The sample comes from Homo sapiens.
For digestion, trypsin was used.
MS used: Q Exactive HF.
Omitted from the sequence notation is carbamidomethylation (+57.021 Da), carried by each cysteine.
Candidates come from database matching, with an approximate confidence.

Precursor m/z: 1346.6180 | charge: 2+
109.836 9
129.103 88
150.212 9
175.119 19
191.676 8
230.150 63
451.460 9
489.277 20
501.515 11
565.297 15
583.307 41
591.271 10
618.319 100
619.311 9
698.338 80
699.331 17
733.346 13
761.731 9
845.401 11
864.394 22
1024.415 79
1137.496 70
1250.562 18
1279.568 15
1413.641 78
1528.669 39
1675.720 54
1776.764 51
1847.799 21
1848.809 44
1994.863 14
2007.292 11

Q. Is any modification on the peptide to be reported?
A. Yes. Modification entry: cyclisation to pyroglutamate on the N-terminus.

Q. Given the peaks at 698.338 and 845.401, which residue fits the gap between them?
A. With a residue mass of 147.068, phenylalanine (F) matches the gap of 147.063.

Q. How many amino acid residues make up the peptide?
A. 22 residues.

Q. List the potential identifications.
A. {"(-17.03)-QITKEDFATFDYILCMDESNLR": 0.99}

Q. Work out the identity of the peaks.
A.
175.119,y1
230.150,internal TK
489.277,y4
565.297,b5-18
583.307,b5
618.319,y5
698.338,b6
733.346,y6
845.401,b7
864.394,y7
1024.415,y8
1137.496,y9
1250.562,y10
1279.568,b11
1413.641,y11
1528.669,y12
1675.720,y13
1776.764,y14
1847.799,y15
1848.809,y15 iso1
1994.863,y16

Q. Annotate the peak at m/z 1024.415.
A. The peak at m/z 1024.415 belongs to y8, i.e. the last 8 residues (CMDESNLR), charge 1+.

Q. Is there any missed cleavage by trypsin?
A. missed=1; after K4.

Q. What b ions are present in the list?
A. b5, b6, b7 and b11.